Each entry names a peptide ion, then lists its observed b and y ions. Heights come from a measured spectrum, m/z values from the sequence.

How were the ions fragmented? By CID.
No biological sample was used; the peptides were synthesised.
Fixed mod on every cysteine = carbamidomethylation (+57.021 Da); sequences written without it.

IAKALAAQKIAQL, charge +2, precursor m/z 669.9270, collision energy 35
'260.160': 88 y2
'313.223': 88 b3
'331.198': 61 y3
'350.721': 2 y6²⁺
'384.242': 223 b8²⁺
'384.261': 223 b4
'386.240': 21 y7²⁺
'444.282': 21 y4
'448.290': 20 b9²⁺
'478.300': 4 y9²⁺
'497.345': 315 b5
'504.832': 65 b10²⁺
'540.350': 142 b11²⁺
'568.382': 372 b6
'572.377': 175 y5
'577.866': 416 y11²⁺
'604.380': 1000 b12²⁺
'613.385': 227 y12²⁺
'639.419': 226 b7
'700.435': 156 y6
'767.477': 261 b8
'771.472': 433 y7
'842.509': 539 y8
'895.572': 179 b9
'955.594': 315 y9
'1008.656': 356 b10
'1026.631': 245 y10
'1079.693': 481 b11
'1154.726': 9 y11
'1207.752': 6 b12
'1225.763': 2 y12

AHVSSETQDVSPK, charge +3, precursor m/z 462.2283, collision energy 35
'147.113': 29 y1
'166.102': 9 y3²⁺
'198.106': 4 b4²⁺
'209.103': 150 b2
'244.166': 155 y2
'273.150': 13 y5²⁺
'306.143': 75 b6²⁺
'308.172': 60 b3
'331.198': 523 y3
'337.179': 287 y6²⁺
'356.667': 524 b7²⁺
'387.703': 443 y7²⁺
'395.204': 61 b4
'420.696': 485 b8²⁺
'430.266': 455 y4
'452.225': 51 y8²⁺
'478.209': 489 b9²⁺
'482.236': 49 b5
'527.744': 448 b10²⁺
'539.257': 18 y10²⁺
'545.293': 1000 y5
'571.260': 193 b11²⁺
'588.791': 41 y11²⁺
'611.278': 420 b6
'657.320': 19 y12²⁺
'673.352': 445 y6
'712.326': 143 b7
'774.399': 89 y7
'840.385': 5 b8
'903.442': 1 y8
'955.412': 32 b9
'1054.480': 1 b10

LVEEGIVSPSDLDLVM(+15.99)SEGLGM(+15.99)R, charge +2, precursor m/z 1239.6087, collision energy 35
'379.176': 38 y3
'471.245': 24 b4
'492.260': 17 y4
'528.266': 50 b5
'549.281': 82 y5
'620.289': 12 y11²⁺
'641.350': 160 b6
'678.324': 21 y6
'734.345': 21 y13²⁺
'740.419': 184 b7
'765.356': 118 y7
'826.387': 34 y15²⁺
'827.451': 149 b8
'869.903': 87 y16²⁺
'912.391': 344 y8
'919.437': 32 y17²⁺
'924.504': 35 b9
'975.979': 42 y18²⁺
'1004.490': 65 y19²⁺
'1011.460': 182 y9
'1011.536': 182 b10
'1069.011': 99 y20²⁺
'1124.544': 174 y10
'1126.563': 87 b11
'1133.532': 113 y21²⁺
'1352.655': 95 y12
'1354.674': 101 b13
'1467.682': 116 y13
'1467.758': 116 b14
'1554.714': 37 y14
'1566.826': 141 b15
'1651.767': 855 y15
'1713.862': 49 b16
'1738.799': 1000 y16
'1800.894': 16 b17
'1837.867': 241 y17
'1929.936': 51 b18
'1950.951': 24 y18
'1986.958': 12 b19

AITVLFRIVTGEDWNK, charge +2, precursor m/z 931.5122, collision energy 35
'261.156': 10 y2
'286.176': 36 b3
'385.245': 40 b4
'447.235': 231 y3
'507.329': 9 b9²⁺
'531.267': 41 y9²⁺
'562.262': 164 y4
'586.364': 38 b11²⁺
'609.317': 27 y10²⁺
'645.397': 101 b6
'682.852': 77 y11²⁺
'691.305': 48 y5
'708.398': 67 b13²⁺
'739.394': 63 y12²⁺
'748.326': 361 y6
'788.928': 19 y13²⁺
'801.438': 497 b14²⁺
'801.498': 497 b7
'839.452': 250 y14²⁺
'849.374': 740 y7
'895.994': 276 y15²⁺
'914.582': 214 b8
'948.442': 180 y8
'1013.651': 979 b9
'1061.526': 123 y9
'1114.698': 366 b10
'1171.720': 152 b11
'1217.627': 129 y10
'1300.762': 539 b12
'1364.696': 155 y11
'1415.789': 1000 b13
'1477.780': 99 y12
'1601.869': 271 b14
'1677.896': 12 y14
'1715.911': 166 b15

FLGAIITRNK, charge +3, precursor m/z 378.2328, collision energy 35
'147.113': 2 y1
'209.132': 1 y3²⁺
'259.656': 4 y4²⁺
'261.156': 181 y2
'261.160': 181 b2
'316.198': 5 y5²⁺
'318.181': 5 b3
'372.740': 23 y6²⁺
'389.218': 3 b4
'408.259': 7 y7²⁺
'417.257': 1 y3
'436.769': 1000 y8²⁺
'436.771': 1000 b8²⁺
'493.311': 157 y9²⁺
'493.793': 157 b9²⁺
'502.302': 5 b5
'518.305': 8 y4
'615.386': 2 b6
'631.389': 4 y5
'744.473': 3 y6

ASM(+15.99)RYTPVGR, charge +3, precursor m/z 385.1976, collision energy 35
'159.076': 19 b2
'166.108': 3 y3²⁺
'175.119': 56 y1
'214.634': 241 y4²⁺
'232.140': 51 y2
'265.158': 16 y5²⁺
'306.112': 9 b3
'313.142': 36 b5²⁺
'331.209': 105 y3
'363.666': 487 b6²⁺
'412.192': 30 b7²⁺
'424.741': 20 y7²⁺
'428.262': 1000 y4
'461.726': 55 b8²⁺
'462.213': 55 b4
'498.258': 124 y8²⁺
'529.309': 31 y5
'541.774': 48 y9²⁺
'625.276': 12 b5
'692.373': 2 y6
'726.324': 71 b6
'823.377': 1 b7

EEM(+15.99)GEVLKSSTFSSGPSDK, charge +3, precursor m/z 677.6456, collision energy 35
'252.127': 14 y5²⁺
'259.092': 38 b2
'262.140': 58 y2
'339.159': 66 y7²⁺
'349.172': 23 y3
'406.128': 54 b3
'412.693': 131 y8²⁺
'446.225': 322 y4
'463.149': 295 b4
'463.217': 295 y9²⁺
'466.723': 40 b8²⁺
'503.246': 908 y5
'506.733': 72 y10²⁺
'510.239': 67 b9²⁺
'550.249': 83 y11²⁺
'590.278': 942 y6
'592.192': 241 b5
'604.279': 451 b11²⁺
'614.296': 681 y12²⁺
'677.310': 6 y7
'691.260': 107 b6
'720.372': 675 y14²⁺
'721.329': 117 b13²⁺
'784.894': 125 y15²⁺
'793.356': 134 b15²⁺
'804.344': 137 b7
'813.404': 594 y16²⁺
'824.378': 1000 y8
'885.399': 93 b17²⁺
'925.426': 537 y9
'932.439': 35 b8
'942.912': 165 b18²⁺
'951.443': 44 y18²⁺
'1012.458': 96 y10
'1019.471': 21 b9
'1099.490': 142 y11
'1106.503': 26 b10
'1207.551': 45 b11
'1227.585': 9 y12
'1340.669': 10 y13
'1354.620': 8 b12

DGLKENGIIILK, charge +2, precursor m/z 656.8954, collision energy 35
'260.197': 78 y2
'286.140': 16 b3
'329.164': 2 b6²⁺
'373.281': 79 y3
'414.217': 25 b8²⁺
'414.235': 25 b4
'470.759': 43 b9²⁺
'486.365': 69 y4
'514.329': 172 y9²⁺
'527.301': 31 b10²⁺
'543.277': 113 b5
'570.871': 51 y10²⁺
'583.843': 9 b11²⁺
'599.382': 1000 y11²⁺
'599.449': 1000 y5
'657.320': 1 b6
'714.342': 17 b7
'770.513': 165 y7
'827.426': 98 b8
'899.556': 345 y8
'940.510': 188 b9
'1027.651': 86 y9
'1053.594': 145 b10
'1140.735': 2 y10
'1166.678': 69 b11

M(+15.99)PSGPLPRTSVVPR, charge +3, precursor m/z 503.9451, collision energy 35
'175.119': 26 y1
'186.124': 5 y3²⁺
'235.658': 8 y4²⁺
'245.095': 278 b2
'272.172': 15 y2
'279.174': 14 y5²⁺
'329.698': 33 y6²⁺
'332.127': 71 b3
'371.240': 58 y3
'389.149': 70 b4
'407.748': 33 y7²⁺
'456.275': 934 y8²⁺
'470.309': 78 y4
'477.247': 377 b9²⁺
'486.202': 207 b5
'512.817': 53 y9²⁺
'520.763': 50 b10²⁺
'557.341': 17 y5
'561.343': 368 y10²⁺
'570.298': 17 b11²⁺
'589.854': 928 y11²⁺
'599.286': 47 b6
'619.832': 69 b12²⁺
'633.370': 1000 y12²⁺
'658.388': 26 y6
'668.358': 39 b13²⁺
'681.896': 565 y13²⁺
'696.339': 6 b7
'814.489': 4 y7
'852.440': 14 b8
'911.542': 1 y8
'953.487': 1 b9
'1121.679': 1 y10

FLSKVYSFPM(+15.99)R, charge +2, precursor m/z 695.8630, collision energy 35
'261.160': 37 b2
'288.181': 1 b5²⁺
'322.154': 8 y2
'327.157': 1 y5²⁺
'348.192': 52 b3
'408.689': 4 y6²⁺
'413.229': 1 b7²⁺
'419.207': 152 y3
'458.223': 56 y7²⁺
'476.287': 157 b4
'486.763': 2 b8²⁺
'522.271': 109 y8²⁺
'535.289': 9 b9²⁺
'565.787': 577 y9²⁺
'566.276': 577 y4
'575.355': 412 b5
'608.807': 7 b10²⁺
'622.329': 48 y10²⁺
'653.308': 460 y5
'738.419': 134 b6
'816.371': 1000 y6
'825.451': 83 b7
'915.439': 509 y7
'972.519': 128 b8
'1043.534': 39 y8
'1069.572': 3 b9
'1130.566': 105 y9
'1216.607': 14 b10
'1243.650': 8 y10

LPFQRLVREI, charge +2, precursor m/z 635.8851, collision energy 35
'211.144': 7 b2
'261.145': 4 y2
'315.203': 1 y5²⁺
'321.690': 1 b5²⁺
'358.213': 6 b3
'378.232': 3 b6²⁺
'393.253': 2 y6²⁺
'417.246': 22 y3
'427.766': 9 b7²⁺
'457.283': 11 y7²⁺
'486.271': 18 b4
'505.817': 114 b8²⁺
'516.314': 21 y4
'530.817': 17 y8²⁺
'570.338': 113 b9²⁺
'579.343': 1000 y9²⁺
'629.398': 28 y5
'642.372': 11 b5
'755.456': 9 b6
'785.499': 4 y6
'854.525': 21 b7
'913.558': 6 y7
'1010.626': 4 b8
'1060.626': 3 y8
'1139.668': 1 b9
'1157.679': 2 y9

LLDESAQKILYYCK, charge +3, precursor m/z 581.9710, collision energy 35
'227.175': 69 b2
'235.607': 2 y3²⁺
'307.143': 9 y2
'317.139': 5 y4²⁺
'342.202': 25 b3
'373.681': 27 y5²⁺
'443.237': 48 b8²⁺
'470.207': 68 y3
'471.245': 31 b4
'494.270': 13 y7²⁺
'499.779': 85 b9²⁺
'556.322': 175 b10²⁺
'558.277': 18 b5
'558.299': 18 y8²⁺
'593.818': 11 y9²⁺
'629.314': 11 b6
'633.270': 273 y4
'637.334': 58 y10²⁺
'637.853': 58 b11²⁺
'701.855': 58 y11²⁺
'719.385': 6 b12²⁺
'746.354': 197 y5
'757.373': 22 b7
'759.369': 1000 y12²⁺
'799.400': 13 b13²⁺
'815.911': 100 y13²⁺
'859.438': 17 y6
'885.468': 68 b8
'987.533': 2 y7
'998.552': 52 b9
'1111.636': 9 b10

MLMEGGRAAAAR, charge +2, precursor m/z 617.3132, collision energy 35
'175.119': 73 y1
'245.132': 296 b2
'246.156': 79 y2
'308.188': 21 y6²⁺
'317.193': 79 y3
'365.209': 1000 y8²⁺
'376.172': 101 b3
'388.183': 164 b7²⁺
'388.230': 164 y4
'423.702': 7 b8²⁺
'429.731': 79 y9²⁺
'459.220': 442 b9²⁺
'459.267': 442 y5
'494.739': 39 b10²⁺
'495.251': 241 y10²⁺
'505.215': 48 b4
'530.257': 16 b11²⁺
'551.793': 155 y11²⁺
'562.236': 14 b5
'615.369': 1 y6
'619.258': 5 b6
'672.390': 10 y7
'729.411': 63 y8
'775.359': 160 b7
'846.396': 55 b8
'858.454': 55 y9
'917.433': 111 b9
'988.470': 174 b10
'989.495': 108 y10
'1059.507': 766 b11
'1102.579': 4 y11

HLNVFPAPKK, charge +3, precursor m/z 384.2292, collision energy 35
'138.108': 1 y2²⁺
'147.113': 11 y1
'183.100': 4 b3²⁺
'186.634': 5 y3²⁺
'232.634': 8 b4²⁺
'251.150': 18 b2
'270.679': 306 y5²⁺
'275.208': 2 y2
'306.169': 125 b5²⁺
'344.213': 42 y6²⁺
'354.695': 66 b6²⁺
'365.193': 20 b3
'372.261': 152 y3
'393.747': 2 y7²⁺
'438.740': 11 b8²⁺
'443.298': 39 y4
'450.769': 13 y8²⁺
'464.262': 947 b4
'502.787': 8 b9²⁺
'507.311': 10 y9²⁺
'540.350': 1000 y5
'611.330': 186 b5
'687.419': 4 y6
'708.383': 3 b6
'779.420': 7 b7
'786.487': 1 y7